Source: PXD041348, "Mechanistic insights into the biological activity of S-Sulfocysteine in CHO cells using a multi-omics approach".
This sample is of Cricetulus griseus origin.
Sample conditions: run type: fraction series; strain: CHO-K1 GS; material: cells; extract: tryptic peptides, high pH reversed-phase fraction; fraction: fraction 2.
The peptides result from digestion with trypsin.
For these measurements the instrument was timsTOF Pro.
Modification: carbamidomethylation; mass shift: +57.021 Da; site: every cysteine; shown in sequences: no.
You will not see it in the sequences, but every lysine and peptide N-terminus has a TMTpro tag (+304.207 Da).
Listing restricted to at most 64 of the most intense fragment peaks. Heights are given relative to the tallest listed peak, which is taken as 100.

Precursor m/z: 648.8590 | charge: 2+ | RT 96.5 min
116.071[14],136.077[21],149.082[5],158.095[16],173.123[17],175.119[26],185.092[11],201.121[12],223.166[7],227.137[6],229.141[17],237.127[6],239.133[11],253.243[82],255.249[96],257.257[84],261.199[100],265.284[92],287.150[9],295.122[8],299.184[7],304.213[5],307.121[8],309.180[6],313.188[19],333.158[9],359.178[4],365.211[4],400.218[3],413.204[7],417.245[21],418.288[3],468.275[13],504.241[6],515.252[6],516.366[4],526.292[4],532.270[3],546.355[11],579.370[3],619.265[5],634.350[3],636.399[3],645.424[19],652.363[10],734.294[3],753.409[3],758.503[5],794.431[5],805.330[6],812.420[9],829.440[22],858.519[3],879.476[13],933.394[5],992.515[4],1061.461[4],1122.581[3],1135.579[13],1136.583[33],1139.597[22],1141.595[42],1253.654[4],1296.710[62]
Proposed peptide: YPSLDLER (strong)
Formula: C52[13C]7H94N12[15N]2O18; Calculated monoisotopic mass: 1295.7046 Da; Precursor error: -0.9 ppm; Explained intensity: 20%; Backbone bonds with an ion: 5 of 7; Protein match: Heterochromatin protein 1-binding protein 3 (Hp1bp3, G3I486); Protein positions: 191-198; Species: Cricetulus griseus; Measured neutral mass: 1295.703 Da; Order not fixed by the main ion series: P2-S3, L6-E7
Interpreted peaks:
1296.710 precursor
175.119 y(1)
829.440 y(7)
417.245 y(3)
136.077 Y immonium
158.095 y(1)-NH3
468.275 b(1)
652.363 b(3)
812.420 y(7)-NH3
515.252 y(4)-NH3
634.350 b(3)-H2O
532.270 y(4)
400.218 y(3)-NH3
1122.581 b(7)